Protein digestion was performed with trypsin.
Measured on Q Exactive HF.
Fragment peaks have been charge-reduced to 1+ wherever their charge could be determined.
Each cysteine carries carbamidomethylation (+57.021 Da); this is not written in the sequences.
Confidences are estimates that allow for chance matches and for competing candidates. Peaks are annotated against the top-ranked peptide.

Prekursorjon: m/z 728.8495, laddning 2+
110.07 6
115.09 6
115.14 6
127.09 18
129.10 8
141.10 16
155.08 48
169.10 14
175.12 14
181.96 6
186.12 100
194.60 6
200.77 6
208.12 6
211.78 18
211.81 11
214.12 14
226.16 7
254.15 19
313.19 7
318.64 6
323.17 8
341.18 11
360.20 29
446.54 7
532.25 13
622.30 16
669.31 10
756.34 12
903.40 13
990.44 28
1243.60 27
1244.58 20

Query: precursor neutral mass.
Taking the proton mass 1.00728 off the m/z and then multiplying by 2 gives 1455.684 Da.

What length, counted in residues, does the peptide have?
Peptide length = 14 residues.

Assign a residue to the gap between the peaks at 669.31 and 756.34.
A residue mass of 87.03, that of serine (S), matches the observed gap of 87.03.

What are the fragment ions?
Imm-H (110.07) | PG-CO internal (127.09) | PG internal (155.08) | y1 (175.12) | a2 (186.12) | b2 (214.12) | VPG internal (254.15) | PGVS internal (341.18) | y3 (360.20) | y5 (532.25) | y12++ (622.30) | y6 (669.31) | y7 (756.34) | y8 (903.40) | y9 (990.44) | y12 (1243.60)

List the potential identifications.
NVPGVSFSHGDGQR
ID confidence: secure, 99%
Alternatives: n/a